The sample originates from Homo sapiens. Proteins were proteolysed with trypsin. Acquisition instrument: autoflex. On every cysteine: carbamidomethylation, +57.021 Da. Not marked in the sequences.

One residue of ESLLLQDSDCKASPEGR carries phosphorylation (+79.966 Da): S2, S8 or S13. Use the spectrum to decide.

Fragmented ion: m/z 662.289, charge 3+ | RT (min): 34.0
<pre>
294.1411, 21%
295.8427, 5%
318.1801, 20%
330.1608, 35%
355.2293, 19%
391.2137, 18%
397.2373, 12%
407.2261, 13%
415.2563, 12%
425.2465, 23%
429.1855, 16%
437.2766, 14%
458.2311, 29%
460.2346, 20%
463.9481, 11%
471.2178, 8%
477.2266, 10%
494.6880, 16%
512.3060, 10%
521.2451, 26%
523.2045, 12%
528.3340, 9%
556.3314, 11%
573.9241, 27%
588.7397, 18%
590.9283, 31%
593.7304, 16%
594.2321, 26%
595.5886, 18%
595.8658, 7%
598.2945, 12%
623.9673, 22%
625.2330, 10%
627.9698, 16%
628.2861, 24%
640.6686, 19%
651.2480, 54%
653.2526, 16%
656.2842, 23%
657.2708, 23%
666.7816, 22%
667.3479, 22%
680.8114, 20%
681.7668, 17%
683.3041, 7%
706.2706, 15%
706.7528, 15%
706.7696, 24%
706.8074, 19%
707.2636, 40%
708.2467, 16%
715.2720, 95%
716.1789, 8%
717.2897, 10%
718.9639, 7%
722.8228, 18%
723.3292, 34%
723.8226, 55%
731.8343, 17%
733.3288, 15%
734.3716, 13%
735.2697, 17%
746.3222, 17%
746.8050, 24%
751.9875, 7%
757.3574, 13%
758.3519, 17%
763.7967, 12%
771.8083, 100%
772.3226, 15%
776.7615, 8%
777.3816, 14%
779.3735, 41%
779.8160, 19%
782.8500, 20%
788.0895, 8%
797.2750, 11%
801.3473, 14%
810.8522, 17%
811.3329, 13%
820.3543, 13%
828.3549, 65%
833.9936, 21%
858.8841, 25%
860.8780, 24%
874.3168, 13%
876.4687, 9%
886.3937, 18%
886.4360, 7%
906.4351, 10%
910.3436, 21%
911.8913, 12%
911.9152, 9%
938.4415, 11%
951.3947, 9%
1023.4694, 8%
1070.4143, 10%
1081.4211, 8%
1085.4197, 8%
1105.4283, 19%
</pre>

ESLLLQDSDCKAS[Phospho]PEGR, with S13 as the site. For y5 at 625.2330 and b12^2 at 680.8114, S13 gives a match and placement on S8 gives none. S13 accounts for y12^2 at 715.2720, y13^2 at 771.8083 and y14^2 at 828.3549, which S2 cannot do.

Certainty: 99%
Assignments:
ion	m/z
y4	458.2311
y5	625.2330
y10^2	593.7304
y11^2	651.2480
y12^2	715.2720
y13^2	771.8083
y14^2	828.3549
b3	330.1608
b5	556.3314
b8	886.4360
b12^2	680.8114
y6-H3PO4	598.2945
y9-H2O	1081.4211
y12-H2O^2	706.2706
y12-NH3^2	706.7528
y13-H3PO4^2	722.8228
y14-H3PO4^2	779.3735
b4-H2O	425.2465
a5	528.3340
precursor-H2O^3	656.2842
int LLQ	355.2293
y12-H2O^2 M+1	706.7696